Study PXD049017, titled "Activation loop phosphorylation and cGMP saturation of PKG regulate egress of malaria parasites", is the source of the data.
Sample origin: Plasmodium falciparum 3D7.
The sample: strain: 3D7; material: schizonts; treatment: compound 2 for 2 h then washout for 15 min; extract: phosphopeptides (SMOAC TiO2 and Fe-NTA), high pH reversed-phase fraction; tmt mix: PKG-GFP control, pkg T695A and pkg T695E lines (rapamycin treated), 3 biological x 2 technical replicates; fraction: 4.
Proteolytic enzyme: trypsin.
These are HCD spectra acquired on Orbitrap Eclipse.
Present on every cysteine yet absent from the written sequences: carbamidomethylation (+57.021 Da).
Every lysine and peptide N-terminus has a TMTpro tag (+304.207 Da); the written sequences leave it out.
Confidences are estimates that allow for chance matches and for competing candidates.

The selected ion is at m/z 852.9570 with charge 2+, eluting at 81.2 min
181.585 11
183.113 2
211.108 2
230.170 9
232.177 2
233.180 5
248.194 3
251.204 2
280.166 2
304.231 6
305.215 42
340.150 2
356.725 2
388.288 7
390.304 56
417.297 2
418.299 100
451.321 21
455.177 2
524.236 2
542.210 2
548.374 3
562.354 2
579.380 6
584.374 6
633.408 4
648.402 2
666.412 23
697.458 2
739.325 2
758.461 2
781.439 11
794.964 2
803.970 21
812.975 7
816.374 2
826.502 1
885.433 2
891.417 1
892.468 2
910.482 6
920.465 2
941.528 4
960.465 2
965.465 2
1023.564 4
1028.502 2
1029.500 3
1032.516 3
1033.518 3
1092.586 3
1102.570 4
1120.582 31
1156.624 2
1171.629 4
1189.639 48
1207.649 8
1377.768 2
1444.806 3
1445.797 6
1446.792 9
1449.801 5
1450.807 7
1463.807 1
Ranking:
1. IPS[Phospho]IEDSQK	high
Calculated monoisotopic mass: 1703.8992 Da | Precursor mass error: +0.1 ppm | Explained intensity: 66% | Bond coverage: 7 of 8 | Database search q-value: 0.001 | Protein: Uncharacterized protein (PF3D7_1327300, A0A5K1K8E0) | Residues: 314-322 | Species: Plasmodium falciparum | Order not shown by the fragments: P2-S3
Labelled peaks:
181.585 11 unknown
183.113 2 unknown
211.108 2 unknown
230.170 9 unknown
232.177 2 unknown
233.180 5 unknown
248.194 3 unknown
251.204 2 unknown
280.166 2 unknown
304.231 6 unknown
305.215 42 cleaved tag
340.150 2 unknown
356.725 2 unknown
388.288 7 unknown
390.304 56 a1
417.297 2 unknown
418.299 100 b1
451.321 21 y1
455.177 2 unknown
524.236 2 unknown
542.210 2 unknown
548.374 3 unknown
562.354 2 y2-NH3
579.380 6 y2
584.374 6 b3-H3PO4
633.408 4 unknown
648.402 2 y3-H2O
666.412 23 y3
697.458 2 b4-H3PO4
739.325 2 unknown
758.461 2 unknown
781.439 11 y4
794.964 2 unknown
803.970 21 parent-H3PO4^2
812.975 7 unknown
816.374 2 unknown
826.502 1 b5-H3PO4
885.433 2 unknown
891.417 1 unknown
892.468 2 y5-H2O
910.482 6 y5
920.465 2 unknown
941.528 4 b6-H3PO4
960.465 2 unknown
965.465 2 unknown
1023.564 4 y6
1028.502 2 unknown
1029.500 3 unknown
1032.516 3 unknown
1033.518 3 unknown
1092.586 3 y7-H3PO4
1102.570 4 unknown
1120.582 31 unknown
1156.624 2 b8-H3PO4
1171.629 4 unknown
1189.639 48 y8-H3PO4
1207.649 8 unknown
1377.768 2 unknown
1444.806 3 unknown
1445.797 6 unknown
1446.792 9 unknown
1449.801 5 unknown
1450.807 7 unknown
1463.807 1 unknown